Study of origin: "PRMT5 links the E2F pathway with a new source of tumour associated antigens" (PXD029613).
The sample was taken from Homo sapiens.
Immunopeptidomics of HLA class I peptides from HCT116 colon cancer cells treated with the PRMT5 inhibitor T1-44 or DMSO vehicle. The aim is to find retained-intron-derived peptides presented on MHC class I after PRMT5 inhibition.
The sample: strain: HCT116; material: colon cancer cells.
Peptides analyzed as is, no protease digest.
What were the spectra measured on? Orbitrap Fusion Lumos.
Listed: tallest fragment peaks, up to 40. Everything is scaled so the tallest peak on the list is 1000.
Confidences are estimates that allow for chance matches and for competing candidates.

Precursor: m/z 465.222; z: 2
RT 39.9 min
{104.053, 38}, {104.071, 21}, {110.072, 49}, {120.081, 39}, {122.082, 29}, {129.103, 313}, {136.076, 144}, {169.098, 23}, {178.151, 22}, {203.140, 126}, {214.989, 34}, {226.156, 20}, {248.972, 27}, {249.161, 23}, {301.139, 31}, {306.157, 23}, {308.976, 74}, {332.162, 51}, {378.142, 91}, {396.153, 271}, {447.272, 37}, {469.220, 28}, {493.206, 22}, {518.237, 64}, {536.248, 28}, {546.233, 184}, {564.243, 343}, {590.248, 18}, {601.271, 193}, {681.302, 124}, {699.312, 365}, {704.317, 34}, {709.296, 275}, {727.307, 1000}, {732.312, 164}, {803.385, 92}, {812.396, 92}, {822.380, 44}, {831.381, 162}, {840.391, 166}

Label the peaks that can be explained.
| m/z | ion |
|---|---|
| 110.072 | imm. H |
| 136.076 | imm. Y |
| 169.098 | internal PA |
| 203.140 | y2 |
| 306.157 | internal HPA |
| 332.162 | internal PAY |
| 378.142 | b3-H2O |
| 396.153 | b3 |
| 469.220 | internal HPAY |
| 493.206 | b4 |
| 536.248 | a5 |
| 546.233 | b5-H2O |
| 564.243 | b5 |
| 699.312 | a6 |
| 709.296 | b6-H2O |
| 727.307 | b6 |
| 812.396 | a7 |
| 822.380 | b7-H2O |
| 840.391 | b7 |

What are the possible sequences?
EEHPAYLA
P(correct): 0.99

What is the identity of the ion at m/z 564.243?
m/z 564.243 is labelled b5, which refers to the first 5 residues (EEHPA), charge 1+.

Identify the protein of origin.
Dynamin-like GTPase OPA1, mitochondrial (OPA1, O60313), residues 803 to 810.

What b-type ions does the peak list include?
b3, b4, b5, b6 and b7.